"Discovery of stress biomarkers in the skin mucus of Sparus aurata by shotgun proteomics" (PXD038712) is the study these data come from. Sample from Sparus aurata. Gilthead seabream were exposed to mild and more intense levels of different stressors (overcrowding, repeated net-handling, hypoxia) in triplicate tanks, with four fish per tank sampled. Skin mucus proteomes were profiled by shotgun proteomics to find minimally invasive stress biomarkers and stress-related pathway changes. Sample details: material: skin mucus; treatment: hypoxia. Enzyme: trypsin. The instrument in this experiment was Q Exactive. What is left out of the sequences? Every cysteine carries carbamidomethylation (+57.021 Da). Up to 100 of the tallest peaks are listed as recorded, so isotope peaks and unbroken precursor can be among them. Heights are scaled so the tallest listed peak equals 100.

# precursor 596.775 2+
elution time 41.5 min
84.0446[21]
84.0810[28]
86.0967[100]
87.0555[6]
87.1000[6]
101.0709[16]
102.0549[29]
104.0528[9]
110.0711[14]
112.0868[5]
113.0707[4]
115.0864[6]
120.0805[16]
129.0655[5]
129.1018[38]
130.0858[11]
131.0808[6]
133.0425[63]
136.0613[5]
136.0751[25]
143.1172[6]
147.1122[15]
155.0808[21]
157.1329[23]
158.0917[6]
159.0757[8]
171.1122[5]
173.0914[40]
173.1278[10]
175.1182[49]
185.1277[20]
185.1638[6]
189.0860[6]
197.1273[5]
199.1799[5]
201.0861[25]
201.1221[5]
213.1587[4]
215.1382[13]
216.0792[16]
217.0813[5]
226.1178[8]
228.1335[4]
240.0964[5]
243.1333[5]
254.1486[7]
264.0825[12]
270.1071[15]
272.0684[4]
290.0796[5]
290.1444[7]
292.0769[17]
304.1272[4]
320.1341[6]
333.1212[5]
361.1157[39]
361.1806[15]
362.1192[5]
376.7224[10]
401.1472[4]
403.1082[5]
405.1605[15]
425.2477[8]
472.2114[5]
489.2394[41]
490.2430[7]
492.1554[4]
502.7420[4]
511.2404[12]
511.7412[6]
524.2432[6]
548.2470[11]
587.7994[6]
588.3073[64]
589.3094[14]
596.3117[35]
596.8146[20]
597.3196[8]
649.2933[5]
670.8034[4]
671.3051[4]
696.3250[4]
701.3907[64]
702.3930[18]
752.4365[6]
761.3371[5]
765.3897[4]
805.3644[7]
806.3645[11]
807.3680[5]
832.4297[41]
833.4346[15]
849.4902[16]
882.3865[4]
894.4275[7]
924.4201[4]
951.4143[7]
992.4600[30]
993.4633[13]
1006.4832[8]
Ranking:
1. AECMLVQADR	secure
Modified residues: only the fixed ones; Chemical formula: C47H81N15O17S2; Calculated mass: 1191.5376 Da; Matched intensity: 57%; Protein match: Plastin-3 (LOC115568982, A0A671WPF7); Position in protein: 321-330; Order not shown by the fragments: A1-E2
Peak identities:
84.0446 → imm(E-H2O)
86.0967 → imm(L/I)
87.1000 → imm(L/I) iso1
101.0709 → imm(Q)
102.0549 → imm(E)
104.0528 → imm(M)
112.0868 → imm(R-NH3)
133.0425 → imm(C(cam))
158.0917 → y1-NH3
173.0914 → a2
175.1182 → y1
185.1638 → LV-CO internal
201.0861 → b2
213.1587 → LV internal
228.1335 → VQ internal
264.0825 → CM-CO internal
272.0684 → EC-H2O internal
290.0796 → EC internal
290.1444 → y2
292.0769 → CM internal
333.1212 → a3
361.1157 → b3
361.1806 → y3
362.1192 → b3 iso1
405.1605 → CML internal
472.2114 → y4-NH3
489.2394 → y4
490.2430 → y4 iso1
492.1554 → b4
588.3073 → y5
589.3094 → y5 iso1
701.3907 → y6
702.3930 → y6 iso1
832.4297 → y7
833.4346 → y7 iso1
992.4600 → y8
993.4633 → y8 iso1